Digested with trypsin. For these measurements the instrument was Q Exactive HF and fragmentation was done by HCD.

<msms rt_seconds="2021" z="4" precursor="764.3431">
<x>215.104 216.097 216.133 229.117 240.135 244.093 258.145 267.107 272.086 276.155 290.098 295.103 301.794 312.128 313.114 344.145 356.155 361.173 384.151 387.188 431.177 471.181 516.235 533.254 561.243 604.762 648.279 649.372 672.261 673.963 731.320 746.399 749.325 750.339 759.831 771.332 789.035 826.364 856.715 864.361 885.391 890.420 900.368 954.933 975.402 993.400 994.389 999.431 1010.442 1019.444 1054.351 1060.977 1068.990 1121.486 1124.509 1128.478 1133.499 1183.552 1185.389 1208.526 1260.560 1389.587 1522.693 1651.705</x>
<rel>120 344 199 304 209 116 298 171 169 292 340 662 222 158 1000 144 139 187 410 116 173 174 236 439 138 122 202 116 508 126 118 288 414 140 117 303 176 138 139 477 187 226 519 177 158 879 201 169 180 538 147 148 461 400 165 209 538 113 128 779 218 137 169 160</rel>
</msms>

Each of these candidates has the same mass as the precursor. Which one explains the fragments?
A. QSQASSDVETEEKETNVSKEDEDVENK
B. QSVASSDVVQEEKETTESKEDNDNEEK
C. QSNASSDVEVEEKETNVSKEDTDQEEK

Choose C, QSNASSDVEVEEKETNVSKEDTDQEEK.

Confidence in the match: 0.99
Peak assignments: 215.104 (internal DV), 216.097 (b2), 216.133 (internal SK), 229.117 (internal VE), 244.093 (internal DQ), 258.145 (y2-H2O), 272.086 (internal SSD-H2O), 276.155 (y2), 290.098 (internal SSD), 312.128 (b3-H2O), 313.114 (b3-NH3), 344.145 (internal DVE), 384.151 (b4-NH3), 387.188 (y3-H2O), 431.177 (internal SDVE), 471.181 (b5-NH3), 516.235 (y4-NH3), 533.254 (y4), 561.243 (y9^2+), 604.762 (y10^2+), 648.279 (y5), 672.261 (b7-H2O), 731.320 (y6-H2O), 749.325 (y6), 759.831 (precursor-H2O^4+), 771.332 (b8-H2O), 789.035 (y20^3+), 826.364 (y14^2+), 864.361 (y7), 885.391 (y23^3+), 890.420 (y15^2+), 900.368 (b9-H2O), 954.933 (y16^2+), 975.402 (y8-H2O), 993.400 (y8), 999.431 (b10-H2O), 1010.442 (y17-H2O^2+), 1019.444 (y17^2+), 1068.990 (y18^2+), 1121.486 (y9), 1124.509 (y19-H2O^2+), 1128.478 (b11-H2O), 1133.499 (y19^2+), 1208.526 (y10), 1522.693 (y13), 1651.705 (y14)